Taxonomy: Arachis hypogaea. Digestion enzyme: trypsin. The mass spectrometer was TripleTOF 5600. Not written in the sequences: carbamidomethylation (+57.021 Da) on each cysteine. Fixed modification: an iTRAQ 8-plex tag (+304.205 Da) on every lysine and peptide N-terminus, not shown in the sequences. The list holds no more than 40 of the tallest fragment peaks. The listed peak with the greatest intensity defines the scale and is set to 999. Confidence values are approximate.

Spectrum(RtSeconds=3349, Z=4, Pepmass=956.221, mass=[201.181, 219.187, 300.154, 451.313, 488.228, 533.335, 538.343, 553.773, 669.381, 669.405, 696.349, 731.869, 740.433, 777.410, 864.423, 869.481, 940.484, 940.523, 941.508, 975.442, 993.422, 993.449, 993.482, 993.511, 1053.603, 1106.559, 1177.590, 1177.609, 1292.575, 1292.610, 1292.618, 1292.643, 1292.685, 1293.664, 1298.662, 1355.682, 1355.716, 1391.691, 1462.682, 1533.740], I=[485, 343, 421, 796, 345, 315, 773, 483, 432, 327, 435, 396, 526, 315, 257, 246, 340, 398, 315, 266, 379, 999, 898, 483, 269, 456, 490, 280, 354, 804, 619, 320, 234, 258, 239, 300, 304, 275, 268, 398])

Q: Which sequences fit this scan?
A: EVEDSELADVAAVSAGNNYEVGNMIAEAMSK (0.99)

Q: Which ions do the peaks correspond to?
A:
- 451.313: y1 +K
- 538.343: y2 +S
- 669.381: y3 +M
- 740.433: y4 +A
- 869.481: y5 +E
- 940.523: y6 +A
- 1053.603: y7 +I
- 1298.662: y9 +NM
- 1355.682: y10 +G
- 864.423: b5
- 993.482: b6 +E
- 1106.559: b7 +L
- 1177.590: b8 +A
- 1292.618: b9 +D
- 1391.691: b10 +V
- 1533.740: b12 +AA
- 975.442: b6-H2O
- 300.154: internal LAD

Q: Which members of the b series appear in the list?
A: b5, b6, b7, b8, b9, b10 and b12.

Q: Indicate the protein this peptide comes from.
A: RuBisCO large subunit-binding protein subunit beta (Ahy_A07g036958, A0A445CHG7), residues 194 to 224 (shared; other genes: 1).

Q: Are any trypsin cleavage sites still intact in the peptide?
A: Count: 0.